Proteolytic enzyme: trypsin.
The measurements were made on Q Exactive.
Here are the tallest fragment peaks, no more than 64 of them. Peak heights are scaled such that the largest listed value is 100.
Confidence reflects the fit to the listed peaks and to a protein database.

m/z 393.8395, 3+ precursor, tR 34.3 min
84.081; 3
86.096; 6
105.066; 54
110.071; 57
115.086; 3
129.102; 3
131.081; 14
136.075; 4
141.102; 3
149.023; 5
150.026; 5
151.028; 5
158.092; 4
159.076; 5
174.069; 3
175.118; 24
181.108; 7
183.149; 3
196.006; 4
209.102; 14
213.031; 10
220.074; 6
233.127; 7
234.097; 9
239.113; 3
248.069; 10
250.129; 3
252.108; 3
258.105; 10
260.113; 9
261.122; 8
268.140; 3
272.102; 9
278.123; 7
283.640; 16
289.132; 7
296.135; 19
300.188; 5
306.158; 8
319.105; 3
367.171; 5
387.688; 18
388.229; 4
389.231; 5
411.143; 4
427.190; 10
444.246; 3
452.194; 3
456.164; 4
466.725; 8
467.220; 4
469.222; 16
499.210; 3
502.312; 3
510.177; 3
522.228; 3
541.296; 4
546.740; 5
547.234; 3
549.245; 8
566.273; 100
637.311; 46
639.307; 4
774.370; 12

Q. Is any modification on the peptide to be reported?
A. Yes, specifically carbamidomethylation on C2.

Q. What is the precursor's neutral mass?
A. The expression (m/z − 1.00728) × 3 evaluates to 1178.497 Da.

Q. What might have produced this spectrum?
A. SC(cam)GTHAPYMR, near certain

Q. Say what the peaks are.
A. 175.118 (y1) | 306.158 (y2) | 469.222 (y3) | 566.273 (y4) | 283.640 (y4++) | 637.311 (y5) | 774.370 (y6) | 387.688 (y6++) | 466.725 (y8++) | 546.740 (y9++) | 248.069 (b2) | 272.102 (b5++) | 158.092 (y1-NH3) | 289.132 (y2-NH3) | 452.194 (y3-NH3) | 549.245 (y4-NH3) | 220.074 (a2) | 131.081 (internal GT-CO) | 159.076 (internal GT) | 181.108 (internal HA-CO) | 209.102 (internal HA) | 233.127 (internal PY-CO) | 239.113 (internal TH) | 261.122 (internal PY) | 278.123 (internal GTH-H2O) | 296.135 (internal GTH) | 319.105 (internal C(cam)GT) | 367.171 (internal GTHA) | 456.164 (internal C(cam)GTH) | 110.071 (immonium H) | 136.075 (immonium Y)

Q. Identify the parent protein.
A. Autotaxin (Enpp2, Q9R1E6), residues 193 to 202.

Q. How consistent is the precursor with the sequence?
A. Calculation gives m/z 393.8393, hence an error of +0.5 ppm.

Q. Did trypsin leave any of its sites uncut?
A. There are none.